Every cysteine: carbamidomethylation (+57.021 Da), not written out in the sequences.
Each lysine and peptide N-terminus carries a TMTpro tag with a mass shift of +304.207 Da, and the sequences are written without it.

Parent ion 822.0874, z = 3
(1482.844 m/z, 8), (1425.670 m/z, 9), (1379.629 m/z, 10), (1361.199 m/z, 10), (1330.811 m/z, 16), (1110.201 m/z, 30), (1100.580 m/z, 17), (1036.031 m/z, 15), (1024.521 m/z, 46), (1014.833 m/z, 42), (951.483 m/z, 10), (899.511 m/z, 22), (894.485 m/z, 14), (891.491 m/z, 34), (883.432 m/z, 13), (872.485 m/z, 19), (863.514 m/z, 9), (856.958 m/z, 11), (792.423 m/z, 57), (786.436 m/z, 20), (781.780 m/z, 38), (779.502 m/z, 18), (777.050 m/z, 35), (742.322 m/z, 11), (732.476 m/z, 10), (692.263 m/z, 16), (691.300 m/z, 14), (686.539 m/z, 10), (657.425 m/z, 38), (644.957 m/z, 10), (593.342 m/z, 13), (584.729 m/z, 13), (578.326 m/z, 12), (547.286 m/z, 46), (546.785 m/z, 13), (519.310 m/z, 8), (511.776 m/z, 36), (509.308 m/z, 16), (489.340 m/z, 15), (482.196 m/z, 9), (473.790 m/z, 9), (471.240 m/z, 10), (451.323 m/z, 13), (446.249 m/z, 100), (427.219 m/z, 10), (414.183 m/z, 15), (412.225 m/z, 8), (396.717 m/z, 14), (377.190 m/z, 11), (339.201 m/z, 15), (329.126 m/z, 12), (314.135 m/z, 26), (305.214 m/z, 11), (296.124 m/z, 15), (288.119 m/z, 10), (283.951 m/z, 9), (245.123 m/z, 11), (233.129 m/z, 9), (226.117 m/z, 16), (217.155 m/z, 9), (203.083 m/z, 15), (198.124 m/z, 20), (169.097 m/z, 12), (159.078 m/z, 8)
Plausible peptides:
- MGVEAVMALLEGTPDTPACVV (confidence 0.60)
Precursor neutral mass: 2463.240 Da
Marked peaks:
y2+	217.155
y3+	377.190
b5+	792.423
b6+	891.491
intact tag	305.214

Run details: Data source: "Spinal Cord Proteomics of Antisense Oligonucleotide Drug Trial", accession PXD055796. Taxon: Homo sapiens. Conditions of this sample: run type: fraction series; material: spinal cord tissue; extract: high-pH reversed-phase peptide fraction; fraction: 05. The digesting enzyme was trypsin. Instrument: Orbitrap Astral (fragmentation by HCD).